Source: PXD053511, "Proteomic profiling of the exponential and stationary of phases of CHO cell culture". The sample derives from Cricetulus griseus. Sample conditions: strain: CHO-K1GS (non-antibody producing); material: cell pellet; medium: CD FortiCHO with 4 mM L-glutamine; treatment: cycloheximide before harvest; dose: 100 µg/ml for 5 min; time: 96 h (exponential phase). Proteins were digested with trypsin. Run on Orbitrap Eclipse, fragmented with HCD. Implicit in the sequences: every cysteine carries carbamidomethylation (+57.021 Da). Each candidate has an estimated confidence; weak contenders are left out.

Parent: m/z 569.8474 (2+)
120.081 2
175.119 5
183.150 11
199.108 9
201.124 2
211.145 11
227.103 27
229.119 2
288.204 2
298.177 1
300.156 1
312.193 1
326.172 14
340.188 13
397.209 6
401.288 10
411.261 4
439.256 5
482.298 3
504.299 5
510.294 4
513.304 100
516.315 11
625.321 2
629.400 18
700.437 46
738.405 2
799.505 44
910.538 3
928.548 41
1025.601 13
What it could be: {"LPEVALDLLR": 0.99}
Molecular formula: C52H91N13O15; Bonds covered: 9 of 9; Source protein: Myb-binding protein 1A isoform X3 (Mybbp1a, A0A9J7GDD4); Location: 263-272; Residues the ladder does not order: none
Fragment annotation: 175.119: y1 | 183.150: a2 | 199.108: internal PE-28 | 201.124: internal EV-28 | 211.145: b2 | 227.103: internal PE | 229.119: internal EV | 288.204: y2 | 300.156: internal EVA | 312.193: a3 | 326.172: internal PEV | 340.188: b3 | 397.209: internal PEVA | 401.288: y3 | 411.261: a4 | 439.256: b4 | 482.298: a5 | 504.299: y9-18(2+) | 510.294: b5 | 513.304: y9(2+) | 516.315: y4 | 625.321: internal PEVALD | 629.400: y5 | 700.437: y6 | 738.405: b7 | 799.505: y7 | 910.538: y8-18 | 928.548: y8 | 1025.601: y9